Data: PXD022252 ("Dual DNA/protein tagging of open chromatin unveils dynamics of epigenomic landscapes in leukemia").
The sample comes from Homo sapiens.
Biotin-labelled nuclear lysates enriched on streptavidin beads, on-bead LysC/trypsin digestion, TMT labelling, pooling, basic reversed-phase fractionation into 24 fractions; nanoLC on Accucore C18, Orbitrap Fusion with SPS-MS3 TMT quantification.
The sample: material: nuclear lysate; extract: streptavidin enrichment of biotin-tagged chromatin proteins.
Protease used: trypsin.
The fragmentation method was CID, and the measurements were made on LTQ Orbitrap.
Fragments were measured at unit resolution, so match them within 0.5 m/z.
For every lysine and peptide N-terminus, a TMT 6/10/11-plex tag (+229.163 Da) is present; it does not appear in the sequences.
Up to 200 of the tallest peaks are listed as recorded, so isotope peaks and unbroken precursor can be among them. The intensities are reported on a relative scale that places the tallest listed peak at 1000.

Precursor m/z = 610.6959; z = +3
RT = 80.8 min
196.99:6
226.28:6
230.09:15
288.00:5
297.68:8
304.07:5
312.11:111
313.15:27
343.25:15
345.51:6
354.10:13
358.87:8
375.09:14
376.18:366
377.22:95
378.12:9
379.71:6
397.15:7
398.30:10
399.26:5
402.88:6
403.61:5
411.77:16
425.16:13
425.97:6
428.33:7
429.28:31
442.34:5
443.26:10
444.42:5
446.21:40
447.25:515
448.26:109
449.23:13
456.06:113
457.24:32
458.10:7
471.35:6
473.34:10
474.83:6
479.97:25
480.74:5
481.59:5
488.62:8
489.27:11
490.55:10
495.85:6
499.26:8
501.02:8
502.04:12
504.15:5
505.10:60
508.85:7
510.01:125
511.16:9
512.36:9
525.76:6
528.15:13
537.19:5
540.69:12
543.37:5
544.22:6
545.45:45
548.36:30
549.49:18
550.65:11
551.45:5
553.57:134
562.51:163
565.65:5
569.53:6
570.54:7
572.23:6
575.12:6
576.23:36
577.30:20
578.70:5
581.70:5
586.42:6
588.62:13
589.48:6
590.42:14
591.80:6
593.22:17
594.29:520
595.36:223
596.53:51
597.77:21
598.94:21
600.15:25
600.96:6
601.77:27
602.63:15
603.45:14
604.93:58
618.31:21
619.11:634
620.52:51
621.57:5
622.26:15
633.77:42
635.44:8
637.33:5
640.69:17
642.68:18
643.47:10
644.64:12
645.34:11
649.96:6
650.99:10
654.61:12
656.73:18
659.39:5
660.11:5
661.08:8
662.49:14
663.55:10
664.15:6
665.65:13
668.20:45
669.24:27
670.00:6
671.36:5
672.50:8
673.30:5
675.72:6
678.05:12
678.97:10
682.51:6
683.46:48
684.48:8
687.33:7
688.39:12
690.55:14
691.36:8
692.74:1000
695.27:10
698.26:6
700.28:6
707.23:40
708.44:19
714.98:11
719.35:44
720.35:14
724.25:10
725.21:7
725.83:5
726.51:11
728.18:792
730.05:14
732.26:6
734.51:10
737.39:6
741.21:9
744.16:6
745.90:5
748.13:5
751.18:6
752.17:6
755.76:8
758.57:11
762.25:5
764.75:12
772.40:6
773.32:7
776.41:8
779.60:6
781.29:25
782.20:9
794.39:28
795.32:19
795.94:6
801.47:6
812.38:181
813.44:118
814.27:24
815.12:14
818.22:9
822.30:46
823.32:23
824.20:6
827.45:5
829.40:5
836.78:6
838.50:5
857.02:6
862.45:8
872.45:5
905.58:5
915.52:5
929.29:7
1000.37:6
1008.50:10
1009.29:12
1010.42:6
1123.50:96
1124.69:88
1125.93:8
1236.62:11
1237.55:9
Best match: LLPDGSPVDIFAK (almost certain)
PTMs: only the fixed ones
Formula: C80[13C]8H142N16[15N]2O23
Theoretical neutral mass: 1829.0704 Da
Error: -2.5 ppm
Cleavages seen: 7 of 12
Source protein: Parafibromin (CDC73, Q6P1J9)
Location: 460-472
Taxon: Homo sapiens
Precursor neutral mass: 1829.066 Da
Order taken from the database: L1-D4, G5-S6, P7-V8
Ion assignments:
376.18 y(1)+
377.22 y(1)+ iso1
429.28 y(2)-H2O+
446.21 b(7)-H2O++
447.25 y(2)+
448.26 y(2)+ iso1
510.01 y(7)++
553.57 y(8)++ or b(9)-H2O++
562.51 b(9)++
576.23 y(3)-H2O+
594.29 y(3)+
595.36 y(3)+ iso1
619.11 b(10)++
668.20 b(4)+
683.46 b(11)-H2O++
692.74 b(11)++
728.18 b(12)++
794.39 b(6)-H2O+
812.38 b(6)+
813.44 b(6)+ iso1
822.30 y(5)+
823.32 y(5)+ iso1
1123.50 b(9)+